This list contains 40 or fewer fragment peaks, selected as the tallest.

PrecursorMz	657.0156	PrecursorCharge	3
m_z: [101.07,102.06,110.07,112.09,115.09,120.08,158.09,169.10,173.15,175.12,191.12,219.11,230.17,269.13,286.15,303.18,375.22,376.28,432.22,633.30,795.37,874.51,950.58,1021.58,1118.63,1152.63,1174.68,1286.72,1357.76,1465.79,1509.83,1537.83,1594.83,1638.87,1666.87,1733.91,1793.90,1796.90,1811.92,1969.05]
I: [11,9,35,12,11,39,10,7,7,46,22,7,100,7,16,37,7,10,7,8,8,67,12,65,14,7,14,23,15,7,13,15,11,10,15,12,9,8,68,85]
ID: AFREEAIK(+229.16)FSEEQR
ID confidence: 0.99
Theoretical neutral mass: 1968.0268 Da | Precursor error: -0.9 ppm | Share of listed intensity explained: 60% | Backbone bonds with an ion: 9 of 13 | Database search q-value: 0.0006 | Species: Homo sapiens | Observed mass: 1968.025 Da
Matched peaks:
  230.17 tag ion
  1969.05 precursor
  175.12 y1
  120.08 immonium F
  303.18 y2
  191.12 a2
  286.15 y2-NH3
  1666.87 b12
  1537.83 b11
  1174.68 b8
  1509.83 a11
  112.09 immonium R-NH3
  1733.91 y12-NH3
  1594.83 y11
  101.07 immonium Q
  1638.87 a12
  158.09 y1-NH3
  102.06 immonium E
  795.37 y6
  633.30 b5
  432.22 y3
  375.22 b3
  219.11 b2
  1465.79 y10
  1152.63 y7

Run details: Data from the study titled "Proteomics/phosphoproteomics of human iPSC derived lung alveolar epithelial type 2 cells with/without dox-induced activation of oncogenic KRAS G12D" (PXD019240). Taxon: Homo sapiens. Conditions of this sample: strain: iPSC line with NKX2-1 GFP and SFTPC tdTomato reporters; material: iPSC-derived alveolar epithelial type 2 cells; genotype: doxycycline-inducible KRAS G12D in AAVS1; extract: whole proteome; tmt mix: doxycycline vs vehicle. Proteolysis was carried out with trypsin. Instrument for these spectra: Q Exactive HF-X. Processing: isotope clusters collapsed and converted to charge 1; other peaks left as measured.